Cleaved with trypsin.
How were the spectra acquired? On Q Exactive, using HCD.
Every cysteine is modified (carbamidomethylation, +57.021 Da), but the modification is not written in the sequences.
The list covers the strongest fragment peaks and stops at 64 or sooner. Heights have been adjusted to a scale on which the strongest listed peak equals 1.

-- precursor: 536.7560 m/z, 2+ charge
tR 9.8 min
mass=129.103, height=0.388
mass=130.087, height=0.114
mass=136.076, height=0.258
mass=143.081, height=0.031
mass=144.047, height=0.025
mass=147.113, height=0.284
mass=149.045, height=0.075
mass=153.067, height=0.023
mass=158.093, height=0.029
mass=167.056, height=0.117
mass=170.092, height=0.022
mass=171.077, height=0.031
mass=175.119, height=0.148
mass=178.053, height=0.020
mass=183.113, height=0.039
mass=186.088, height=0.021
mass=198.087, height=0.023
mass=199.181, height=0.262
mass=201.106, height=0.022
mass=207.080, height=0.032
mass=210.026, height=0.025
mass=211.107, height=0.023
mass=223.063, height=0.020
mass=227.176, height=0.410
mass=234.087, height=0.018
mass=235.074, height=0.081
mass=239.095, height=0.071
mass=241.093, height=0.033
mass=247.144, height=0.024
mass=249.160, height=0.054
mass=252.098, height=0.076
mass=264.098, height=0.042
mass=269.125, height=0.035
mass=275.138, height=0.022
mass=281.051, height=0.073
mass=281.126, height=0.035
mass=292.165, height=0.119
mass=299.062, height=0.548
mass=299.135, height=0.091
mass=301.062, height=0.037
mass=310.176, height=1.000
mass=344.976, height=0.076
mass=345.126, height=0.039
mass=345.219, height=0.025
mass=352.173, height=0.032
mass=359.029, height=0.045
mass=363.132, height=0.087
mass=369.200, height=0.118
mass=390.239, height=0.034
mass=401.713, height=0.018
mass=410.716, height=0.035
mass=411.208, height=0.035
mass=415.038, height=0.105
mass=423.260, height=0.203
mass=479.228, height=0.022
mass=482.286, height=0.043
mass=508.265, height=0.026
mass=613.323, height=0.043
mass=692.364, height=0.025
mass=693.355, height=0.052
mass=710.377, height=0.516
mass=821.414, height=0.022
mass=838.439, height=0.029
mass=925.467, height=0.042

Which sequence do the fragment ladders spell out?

The 2+ precursor at m/z 536.7560 corresponds to a neutral mass of 1071.497 Da.

The y series is read from the C-terminus and starts from water plus a proton (19.018):
y1 175.119: +156.101 = R
y3 369.200: +194.081 = a gap that may be G + H (this step gives no order)
y4 482.286: +113.086 = L/I
y5 613.323: +131.037 = M
y6 710.377: +97.054 = P
y7 838.439: +128.062 = Q
y8 925.467: +87.028 = S
Delta (MH+ - last y): 147.04 = M(+15.99)

Reading the b ions from the N-terminus, with a proton (1.007) as the start:
b2 235.074: +234.067 = a gap that may be M(+15.99) + S (this step gives no order)
b3 363.132: +128.058 = Q

So far the sequence reads M(ox)SQPML[194.081]R, with masses in place of the unread parts. Any L could be I.

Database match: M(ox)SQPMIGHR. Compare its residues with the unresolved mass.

194.081 Da is GH, whose residues add up to 194.080.
Peptide mass: 1071.495 Da (calculated).

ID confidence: 0.99
Assignments:
- 175.119: y1
- 369.200: y3
- 482.286: y4
- 613.323: y5
- 710.377: y6
- 838.439: y7
- 925.467: y8
- 235.074: b2
- 363.132: b3
- 158.093: y1-NH3
- 352.173: y3-NH3
- 693.355: y6-NH3
- 821.414: y7-NH3
- 411.208: y7-NH3²⁺
- 171.077: b2-CH4SO
- 299.135: b3-CH4SO
- 345.126: b3-H2O
- 207.080: a2